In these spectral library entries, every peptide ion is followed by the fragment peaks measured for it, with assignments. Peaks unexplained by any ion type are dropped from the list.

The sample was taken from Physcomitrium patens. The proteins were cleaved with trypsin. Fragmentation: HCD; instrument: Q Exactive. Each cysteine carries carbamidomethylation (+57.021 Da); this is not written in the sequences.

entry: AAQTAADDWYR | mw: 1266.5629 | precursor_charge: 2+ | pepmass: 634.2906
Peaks
101.071  83 [imm Q]
115.087  54 [a2+]
143.082  52 [b2+]
175.119  57 [y1+]
200.103  20 [int AQ]
355.160  26 [b4-NH3+]
524.262  53 [y3+]
554.250  26 [y9-H2O++]
639.283  50 [y4+]
754.311  48 [y5+]
825.350  73 [y6+]
896.390  78 [y7+]
997.438  100 [y8+]
Certainty: 0.99